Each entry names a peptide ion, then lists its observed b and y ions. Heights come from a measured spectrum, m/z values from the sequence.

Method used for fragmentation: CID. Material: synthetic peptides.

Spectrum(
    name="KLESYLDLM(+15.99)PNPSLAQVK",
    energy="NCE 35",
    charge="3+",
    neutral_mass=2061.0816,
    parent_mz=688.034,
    peaks={
    223.142: (0.01, "y4++"),
    242.186: (0.01, "b2+"),
    246.181: (0.01, "y2+"),
    311.166: (0.01, "b5++"),
    323.200: (0.01, "y6++"),
    367.708: (0.01, "b6++"),
    371.727: (0.05, "y7++"),
    374.240: (0.01, "y3+"),
    425.221: (0.01, "b7++"),
    428.748: (0.01, "y8++"),
    445.277: (0.03, "y4+"),
    458.261: (0.01, "b4+"),
    477.274: (1.00, "y9++"),
    481.763: (0.05, "b8++"),
    550.792: (0.14, "y10++"),
    555.281: (0.49, "b9++"),
    558.361: (0.03, "y5+"),
    607.334: (0.04, "y11++"),
    621.324: (0.03, "b5+"),
    645.393: (0.04, "y6+"),
    660.829: (0.20, "b11++"),
    664.848: (0.06, "y12++"),
    709.355: (0.01, "b12++"),
    721.390: (0.04, "y13++"),
    734.408: (0.07, "b6+"),
    742.446: (0.50, "y7+"),
    752.871: (0.01, "b13++"),
    809.413: (0.03, "b14++"),
    846.437: (0.02, "y15++"),
    849.435: (0.09, "b7+"),
    856.489: (0.02, "y8+"),
    908.961: (0.02, "b16++"),
    910.959: (0.01, "y16++"),
    953.541: (0.70, "y9+"),
    958.495: (0.06, "b17++"),
    962.519: (0.15, "b8+"),
    967.501: (0.01, "y17++"),
    1100.577: (0.01, "y10+"),
    1109.555: (0.52, "b9+"),
    1213.661: (0.01, "y11+"),
    1320.650: (0.02, "b11+"),
    1328.688: (0.01, "y12+"),
    1604.835: (0.01, "y14+")
}
)

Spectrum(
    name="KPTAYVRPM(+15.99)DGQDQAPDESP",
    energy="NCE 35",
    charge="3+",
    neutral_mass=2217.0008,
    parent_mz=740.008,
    peaks={
    226.155: (0.01, "b2+"),
    281.155: (0.01, "b5++"),
    327.203: (0.01, "b3+"),
    332.145: (0.01, "y3+"),
    398.240: (0.01, "b4+"),
    408.740: (0.01, "b7++"),
    447.172: (0.01, "y4+"),
    457.266: (0.01, "b8++"),
    544.225: (0.18, "y5+"),
    561.303: (0.01, "b5+"),
    588.298: (0.02, "b10++"),
    615.262: (0.05, "y6+"),
    660.372: (0.02, "b6+"),
    680.838: (0.05, "b12++"),
    743.321: (0.01, "y7+"),
    779.826: (0.01, "y14++"),
    802.380: (0.18, "b14++"),
    816.473: (0.01, "b7+"),
    829.360: (0.03, "y15++"),
    837.899: (0.58, "b15++"),
    858.348: (0.01, "y8+"),
    886.425: (0.03, "b16++"),
    910.891: (0.01, "y16++"),
    913.525: (0.01, "b8+"),
    943.939: (0.07, "b17++"),
    946.410: (0.01, "y17++"),
    986.406: (0.01, "y9+"),
    1008.460: (0.54, "b18++"),
    1043.428: (0.14, "y10+"),
    1045.460: (0.02, "y19++"),
    1051.976: (1.00, "b19++"),
    1060.561: (0.01, "b9+"),
    1158.455: (0.01, "y11+"),
    1175.588: (0.01, "b10+"),
    1232.609: (0.01, "b11+"),
    1360.668: (0.01, "b12+"),
    1402.543: (0.01, "y13+")
}
)

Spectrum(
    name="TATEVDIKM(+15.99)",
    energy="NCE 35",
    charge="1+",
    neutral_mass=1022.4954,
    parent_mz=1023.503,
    peaks={
    294.148: (0.10, "y2+"),
    403.182: (0.07, "b4+"),
    407.232: (0.37, "y3+"),
    502.251: (0.20, "b5+"),
    522.259: (0.30, "y4+"),
    617.278: (0.65, "b6+"),
    621.328: (0.17, "y5+"),
    730.362: (1.00, "b7+"),
    750.370: (0.08, "y6+"),
    851.418: (0.21, "y7+"),
    858.457: (0.35, "b8+"),
    922.455: (0.01, "y8+")
}
)

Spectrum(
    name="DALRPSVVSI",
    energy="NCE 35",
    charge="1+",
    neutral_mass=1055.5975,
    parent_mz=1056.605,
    peaks={
    300.155: (0.01, "b3+"),
    318.202: (0.01, "y3+"),
    417.271: (0.01, "y4+"),
    456.257: (0.08, "b4+"),
    504.303: (0.01, "y5+"),
    553.309: (0.01, "b5+"),
    601.356: (0.04, "y6+"),
    640.341: (0.01, "b6+"),
    739.410: (0.01, "b7+"),
    757.457: (0.02, "y7+"),
    838.478: (0.04, "b8+"),
    870.541: (0.03, "y8+"),
    925.510: (0.06, "b9+"),
    941.578: (1.00, "y9+")
}
)

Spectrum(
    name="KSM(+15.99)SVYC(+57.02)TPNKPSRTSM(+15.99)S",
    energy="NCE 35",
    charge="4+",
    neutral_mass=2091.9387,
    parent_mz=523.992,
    peaks={
    182.088: (0.01, "b3++"),
    216.134: (0.01, "b2+"),
    253.085: (0.01, "y2+"),
    275.139: (0.09, "b5++"),
    299.137: (0.01, "y5++"),
    342.653: (0.05, "y6++"),
    356.670: (0.11, "b6++"),
    363.170: (0.02, "b3+"),
    374.185: (0.06, "y10+++"),
    391.179: (0.02, "y7++"),
    407.868: (0.05, "y11+++"),
    436.686: (0.20, "b7++"),
    438.206: (0.06, "b11+++"),
    441.165: (0.01, "y4+"),
    450.202: (0.06, "b4+"),
    455.227: (0.06, "y8++"),
    461.211: (0.13, "y12+++"),
    470.557: (0.03, "b12+++"),
    487.210: (0.26, "b8++"),
    499.567: (0.06, "b13+++"),
    512.248: (0.09, "y9++"),
    515.566: (1.00, "y13+++"),
    535.736: (0.01, "b9++"),
    548.589: (0.03, "y14+++"),
    549.270: (0.23, "b5+"),
    551.601: (0.18, "b14+++"),
    560.774: (0.48, "y10++"),
    577.599: (0.03, "y15+++"),
    585.284: (0.13, "b15+++"),
    592.757: (0.02, "b10++"),
    597.266: (0.06, "y5+"),
    611.298: (0.47, "y11++"),
    614.294: (0.03, "b16+++"),
    626.611: (0.01, "y16+++"),
    655.622: (0.05, "y17+++"),
    663.306: (0.18, "b17+++"),
    684.298: (0.02, "y6+"),
    691.314: (0.32, "y12++"),
    705.331: (0.01, "b12++"),
    712.333: (0.10, "b6+"),
    772.845: (0.33, "y13++"),
    781.351: (0.01, "y7+"),
    822.379: (0.01, "y14++"),
    872.364: (0.02, "b7+"),
    877.422: (0.01, "b15++"),
    909.446: (0.01, "y8+"),
    939.413: (0.01, "y16++"),
    973.412: (0.01, "b8+"),
    1184.507: (0.01, "b10+")
}
)

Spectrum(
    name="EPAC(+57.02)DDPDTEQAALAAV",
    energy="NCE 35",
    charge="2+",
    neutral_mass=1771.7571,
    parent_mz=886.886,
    peaks={
    298.140: (0.04, "b3+"),
    373.245: (0.43, "y4+"),
    444.282: (0.16, "y5+"),
    458.170: (0.11, "b4+"),
    515.319: (0.24, "y6+"),
    573.197: (0.41, "b5+"),
    643.377: (0.34, "y7+"),
    688.224: (0.60, "b6+"),
    772.420: (0.71, "y8+"),
    785.277: (0.31, "b7+"),
    873.468: (0.75, "y9+"),
    900.304: (0.39, "b8+"),
    988.495: (0.05, "y10+"),
    1001.352: (0.41, "b9+"),
    1085.547: (0.42, "y11+"),
    1130.394: (0.31, "b10+"),
    1200.574: (0.09, "y12+"),
    1258.453: (0.34, "b11+"),
    1315.601: (0.02, "y13+"),
    1329.490: (0.42, "b12+"),
    1400.527: (1.00, "b13+"),
    1475.632: (0.02, "y14+"),
    1513.611: (0.66, "b14+"),
    1546.669: (0.04, "y15+"),
    1584.648: (0.03, "b15+")
}
)

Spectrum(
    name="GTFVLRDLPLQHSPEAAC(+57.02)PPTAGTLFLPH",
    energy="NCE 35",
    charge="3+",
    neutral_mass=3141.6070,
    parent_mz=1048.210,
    peaks={
    306.145: (0.01, "b3+"),
    337.703: (0.01, "b6++"),
    366.214: (0.04, "y3+"),
    395.216: (0.02, "b7++"),
    405.213: (0.02, "b4+"),
    428.240: (0.02, "y8++"),
    451.758: (0.02, "b8++"),
    500.285: (0.04, "b9++"),
    513.282: (0.06, "y4+"),
    518.297: (0.02, "b5+"),
    527.290: (0.03, "y10++"),
    626.366: (0.12, "y5+"),
    655.832: (0.07, "y12++"),
    674.398: (0.05, "b6+"),
    689.385: (0.16, "b12++"),
    726.869: (0.04, "y14++"),
    727.414: (0.06, "y6+"),
    732.902: (0.48, "b13++"),
    781.428: (0.11, "b14++"),
    784.435: (0.14, "y7+"),
    789.425: (0.34, "b7+"),
    791.390: (0.08, "y15++"),
    839.917: (0.19, "y16++"),
    845.949: (0.27, "b15++"),
    855.472: (0.11, "y8+"),
    881.468: (0.44, "b16++"),
    883.433: (0.24, "y17++"),
    902.509: (0.59, "b8+"),
    956.520: (0.20, "y9+"),
    999.562: (0.27, "b9+"),
    1015.991: (0.39, "y19++"),
    1053.573: (0.05, "y10+"),
    1072.533: (0.05, "y20++"),
    1094.054: (0.04, "b20++"),
    1112.646: (0.19, "b10+"),
    1121.060: (0.24, "y21++"),
    1150.625: (1.00, "y11+"),
    1177.602: (0.19, "y22++"),
    1180.097: (0.21, "b22++"),
    1208.608: (0.07, "b23++"),
    1240.705: (0.36, "b11+"),
    1259.131: (0.11, "b24++"),
    1310.656: (0.21, "y12+"),
    1313.166: (0.08, "y24++"),
    1369.708: (0.09, "y25++"),
    1377.764: (0.34, "b12+"),
    1381.693: (0.14, "y13+"),
    1419.242: (0.02, "y26++"),
    1452.730: (0.09, "y14+"),
    1464.796: (0.24, "b13+"),
    1492.776: (0.03, "y27++"),
    1494.276: (0.05, "b28++"),
    1543.300: (0.02, "y28++"),
    1561.849: (0.01, "b14+"),
    1581.773: (0.03, "y15+"),
    1678.826: (0.22, "y16+"),
    1761.928: (0.01, "b16+"),
    1765.858: (0.05, "y17+"),
    1832.965: (0.02, "b17+")
}
)